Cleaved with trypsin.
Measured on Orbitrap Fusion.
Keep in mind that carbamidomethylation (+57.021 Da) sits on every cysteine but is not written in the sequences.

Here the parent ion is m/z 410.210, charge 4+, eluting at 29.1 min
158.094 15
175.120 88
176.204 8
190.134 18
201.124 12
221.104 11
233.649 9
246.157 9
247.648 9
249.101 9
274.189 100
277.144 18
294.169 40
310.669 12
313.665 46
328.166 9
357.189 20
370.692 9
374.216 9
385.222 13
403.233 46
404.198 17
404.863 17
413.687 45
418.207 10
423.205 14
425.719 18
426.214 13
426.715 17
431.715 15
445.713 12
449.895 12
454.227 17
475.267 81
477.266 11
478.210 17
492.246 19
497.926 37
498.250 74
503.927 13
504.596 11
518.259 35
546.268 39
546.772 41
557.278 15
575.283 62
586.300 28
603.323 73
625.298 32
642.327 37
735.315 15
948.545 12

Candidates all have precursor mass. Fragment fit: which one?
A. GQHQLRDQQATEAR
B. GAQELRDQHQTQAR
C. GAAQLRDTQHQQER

The answer is B. Tally of matched b and y ions: 4 for A, 8 for B and 3 for C.

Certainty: confident, 99%
What each peak is:
mz,ion
158.094,y1-NH3
175.120,y1
246.157,y2
357.189,y3-NH3
370.692,y6²⁺
374.216,y3
385.222,int LRD
425.719,y7-H2O²⁺
426.214,y7-NH3²⁺
475.267,y4
503.927,y12³⁺
518.259,b9²⁺
586.300,y5-NH3
603.323,y5